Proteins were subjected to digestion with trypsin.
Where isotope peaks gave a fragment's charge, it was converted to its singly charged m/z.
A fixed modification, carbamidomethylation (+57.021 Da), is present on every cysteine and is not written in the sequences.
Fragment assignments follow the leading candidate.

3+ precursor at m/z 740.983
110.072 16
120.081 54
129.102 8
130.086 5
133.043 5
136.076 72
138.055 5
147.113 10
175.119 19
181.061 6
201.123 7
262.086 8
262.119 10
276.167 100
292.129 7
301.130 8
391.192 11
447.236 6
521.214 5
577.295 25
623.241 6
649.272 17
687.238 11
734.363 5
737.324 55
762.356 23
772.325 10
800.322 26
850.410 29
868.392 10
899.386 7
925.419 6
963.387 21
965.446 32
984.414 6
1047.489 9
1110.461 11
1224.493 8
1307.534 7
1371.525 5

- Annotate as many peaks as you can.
  y1 +R (175.119); y2 +T (276.167); y3 +D (391.192); y5 +SV (577.295); y6 +C (737.324); y7 +L (850.410); b6 (687.238); b7 +I (800.322); b8 +Y (963.387); b9 +F (1110.461); b10 +N (1224.493); b11 +M(ox) (1371.525); y9-CH4SO (1047.489); b6-CH4SO (623.241); b8-CH4SO (899.386); b11-CH4SO (1307.534); a7 (772.325); int NM(ox) (262.086); int FN (262.119); imm. H (110.072); imm. F (120.081); imm. C(cam) (133.043); imm. Y (136.076)

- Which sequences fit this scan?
  AM(ox)EHSDIYFNM(ox)LCSVDTR [99%]

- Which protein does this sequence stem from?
  Protein PBDC1 (LOC118276168, A0A2H1WUN4, Spodoptera frugiperda), residues 25 to 42 (not unique: other genes encoding it, 1).

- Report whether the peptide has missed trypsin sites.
  No missed sites.

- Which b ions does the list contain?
  b6, b7, b8, b9, b10 and b11.

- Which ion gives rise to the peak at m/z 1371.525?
  m/z 1371.525 = b11; the first 11 residues (AMEHSDIYFNM), charge 1+.